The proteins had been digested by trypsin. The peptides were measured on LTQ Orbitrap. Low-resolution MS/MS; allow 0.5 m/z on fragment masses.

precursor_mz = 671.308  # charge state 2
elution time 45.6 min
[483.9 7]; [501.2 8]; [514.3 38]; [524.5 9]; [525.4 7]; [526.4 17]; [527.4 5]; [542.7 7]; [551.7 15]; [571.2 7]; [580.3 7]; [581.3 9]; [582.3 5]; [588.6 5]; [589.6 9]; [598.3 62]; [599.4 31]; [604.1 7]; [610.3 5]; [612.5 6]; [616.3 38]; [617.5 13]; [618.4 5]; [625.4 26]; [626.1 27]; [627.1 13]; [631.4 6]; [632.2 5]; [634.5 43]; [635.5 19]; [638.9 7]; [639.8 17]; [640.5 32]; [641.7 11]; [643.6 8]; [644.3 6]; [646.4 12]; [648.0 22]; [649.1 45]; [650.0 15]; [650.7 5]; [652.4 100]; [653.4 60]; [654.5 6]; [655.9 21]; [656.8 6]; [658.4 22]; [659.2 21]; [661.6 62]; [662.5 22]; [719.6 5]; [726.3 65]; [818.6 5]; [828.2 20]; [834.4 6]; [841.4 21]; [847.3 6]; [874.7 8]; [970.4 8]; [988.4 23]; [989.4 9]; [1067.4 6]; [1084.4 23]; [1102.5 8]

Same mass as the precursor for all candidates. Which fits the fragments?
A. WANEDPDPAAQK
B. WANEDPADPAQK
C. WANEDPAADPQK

Which one? A, WANEDPDPAAQK. Number of matched b and y ions: 10 for A, 8 for B and 8 for C.

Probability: 0.99
Marked peaks: 514.3 (y5); 726.3 (y7); 841.4 (y8); 970.4 (y9); 1084.4 (y10); 542.7 (y10++); 501.2 (b4); 616.3 (b5); 828.2 (b7); 617.5 (b5 isotope)